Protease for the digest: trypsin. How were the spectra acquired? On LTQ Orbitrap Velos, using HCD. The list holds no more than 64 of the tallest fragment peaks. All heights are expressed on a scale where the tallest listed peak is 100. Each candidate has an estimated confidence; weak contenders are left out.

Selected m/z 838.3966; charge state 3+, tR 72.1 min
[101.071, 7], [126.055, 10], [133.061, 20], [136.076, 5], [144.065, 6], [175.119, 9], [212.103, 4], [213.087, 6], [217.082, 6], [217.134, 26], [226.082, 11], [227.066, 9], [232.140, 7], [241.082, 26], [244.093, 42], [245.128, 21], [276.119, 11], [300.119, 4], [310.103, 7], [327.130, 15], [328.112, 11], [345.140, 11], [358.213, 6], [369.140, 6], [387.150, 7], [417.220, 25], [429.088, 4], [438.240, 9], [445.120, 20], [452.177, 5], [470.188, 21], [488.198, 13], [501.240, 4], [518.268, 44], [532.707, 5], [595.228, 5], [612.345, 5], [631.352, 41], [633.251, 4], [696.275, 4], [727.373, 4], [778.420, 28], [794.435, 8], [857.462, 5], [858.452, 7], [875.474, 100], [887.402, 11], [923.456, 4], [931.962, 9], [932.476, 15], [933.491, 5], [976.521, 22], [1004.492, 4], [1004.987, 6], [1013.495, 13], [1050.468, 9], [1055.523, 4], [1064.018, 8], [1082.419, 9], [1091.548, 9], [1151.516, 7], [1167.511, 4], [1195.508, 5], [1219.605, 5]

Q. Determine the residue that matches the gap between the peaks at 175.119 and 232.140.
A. They sit 57.021 apart, and that matches glycine (G) (residue mass 57.021).

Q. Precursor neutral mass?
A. The calculation (m/z − 1.00728) × 3 returns 2512.168 Da.

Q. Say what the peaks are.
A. 101.071 [immonium Q] | 136.076 [immonium Y] | 144.065 [b1] | 175.119 [y1] | 217.082 [DT internal] | 217.134 [PF-28 internal] | 232.140 [y2] | 241.082 [b2-18] | 244.093 [DQ internal] | 245.128 [PF internal] | 327.130 [DQT-18 internal] | 345.140 [DQT internal] | 358.213 [PFL internal] | 369.140 [b3-18] | 387.150 [b3] | 417.220 [y4] | 438.240 [y8^2] | 470.188 [b4-18] | 488.198 [b4] | 501.240 [y5-17] | 518.268 [y5] | 532.707 [b8-18^2] | 595.228 [YC[Carbamidomethyl]DR internal] | 631.352 [y6] | 633.251 [b5-18] | 778.420 [y7] | 794.435 [y14^2] | 857.462 [y8-18] | 858.452 [y8-17] | 875.474 [y8] | 923.456 [y16-17^2] | 931.962 [y16^2] | 932.476 [y16^2 iso1] | 976.521 [y9] | 1004.492 [y17-18^2] | 1004.987 [y17-17^2] | 1013.495 [y17^2] | 1064.018 [y18^2] | 1082.419 [b8] | 1091.548 [y10] | 1167.511 [a9] | 1195.508 [b9] | 1219.605 [y11]

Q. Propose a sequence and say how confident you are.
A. [Acetyl]-TDQTYC[Carbamidomethyl]DRLVQDTPFLTGQGR
Conf.: 0.99

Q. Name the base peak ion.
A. The signal at m/z 875.474 corresponds to y8, namely the last 8 residues (PFLTGQGR), charge 1+.

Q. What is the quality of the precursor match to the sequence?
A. Calc. m/z 838.3957, error +1.1 ppm.